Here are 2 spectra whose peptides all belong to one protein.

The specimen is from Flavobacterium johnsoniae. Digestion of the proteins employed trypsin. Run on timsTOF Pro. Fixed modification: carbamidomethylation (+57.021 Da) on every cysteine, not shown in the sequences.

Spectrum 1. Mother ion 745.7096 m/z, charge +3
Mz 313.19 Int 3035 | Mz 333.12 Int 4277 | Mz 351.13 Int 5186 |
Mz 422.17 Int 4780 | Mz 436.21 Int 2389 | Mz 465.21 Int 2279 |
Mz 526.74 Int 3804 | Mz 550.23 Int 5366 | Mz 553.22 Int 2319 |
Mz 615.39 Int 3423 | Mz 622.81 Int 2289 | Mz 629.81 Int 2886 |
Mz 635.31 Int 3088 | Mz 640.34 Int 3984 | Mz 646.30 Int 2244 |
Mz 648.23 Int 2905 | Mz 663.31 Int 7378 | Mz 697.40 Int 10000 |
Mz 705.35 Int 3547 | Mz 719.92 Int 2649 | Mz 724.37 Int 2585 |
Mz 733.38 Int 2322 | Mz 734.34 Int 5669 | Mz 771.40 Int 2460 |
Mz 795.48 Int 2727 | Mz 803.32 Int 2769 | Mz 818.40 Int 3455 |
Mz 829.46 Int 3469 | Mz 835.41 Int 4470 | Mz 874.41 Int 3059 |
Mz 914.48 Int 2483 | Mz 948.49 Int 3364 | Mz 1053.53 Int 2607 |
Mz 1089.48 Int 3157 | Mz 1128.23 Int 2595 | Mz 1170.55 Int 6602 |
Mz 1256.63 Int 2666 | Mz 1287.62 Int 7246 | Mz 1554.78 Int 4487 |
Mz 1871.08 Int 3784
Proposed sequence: GCTVDDIINTVVITAIQAQGM[Oxidation] [high]
Labelled peaks: y3 = 351.13, y4 = 422.17, y5 = 550.23, y6 = 663.31, y7 = 734.34, y8 = 835.41, y9 = 948.49, b6 = 648.23, b8 = 874.41, b10 = 1089.48, b12 = 1287.62, y8-CH4SO = 771.40, b11-H2O = 1170.55, b15-H2O = 1554.78, precursor-CH4SO+++ = 724.37, int AIQ = 313.19

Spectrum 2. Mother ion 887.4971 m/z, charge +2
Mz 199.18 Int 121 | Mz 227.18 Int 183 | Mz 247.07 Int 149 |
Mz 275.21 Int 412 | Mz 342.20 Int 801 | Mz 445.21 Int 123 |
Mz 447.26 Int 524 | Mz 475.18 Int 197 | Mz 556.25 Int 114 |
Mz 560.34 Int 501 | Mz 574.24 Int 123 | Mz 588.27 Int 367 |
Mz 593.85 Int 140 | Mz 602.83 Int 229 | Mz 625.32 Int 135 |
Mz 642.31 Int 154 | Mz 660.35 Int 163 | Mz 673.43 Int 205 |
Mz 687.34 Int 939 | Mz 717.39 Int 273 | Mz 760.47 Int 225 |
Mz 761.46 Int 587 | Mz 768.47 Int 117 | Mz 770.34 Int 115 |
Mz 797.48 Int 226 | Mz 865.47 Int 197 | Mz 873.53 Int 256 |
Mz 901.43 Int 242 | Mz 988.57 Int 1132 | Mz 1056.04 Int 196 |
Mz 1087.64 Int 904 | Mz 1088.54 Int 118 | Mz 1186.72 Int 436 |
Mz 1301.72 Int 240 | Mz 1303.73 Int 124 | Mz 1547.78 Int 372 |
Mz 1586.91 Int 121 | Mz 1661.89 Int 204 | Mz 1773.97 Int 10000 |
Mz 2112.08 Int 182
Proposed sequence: LLDMDVVDISIIGDKK [fairly high]
Labelled peaks: y2 = 275.21, y4 = 447.26, y5 = 560.34, y6 = 673.43, y7 = 760.47, y8 = 873.53, y9 = 988.57, y10 = 1087.64, y11 = 1186.72, y11++ = 593.85, y12 = 1301.72, y14 = 1547.78, b2 = 227.18, b3 = 342.20, b5 = 588.27, b6 = 687.34, b8 = 901.43, a2 = 199.18, precursor = 1773.97, int MDVV = 445.21, int LDMD = 475.18

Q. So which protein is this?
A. Phosphate acetyltransferase (SAMN05444388_10446, A0A1M5M4L0).

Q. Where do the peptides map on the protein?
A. LLDMDVVDISIIGDKK (405-420), GCTVDDIINTVVITAIQAQGM (677-697).

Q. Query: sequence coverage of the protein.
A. 37/697 residues (5%).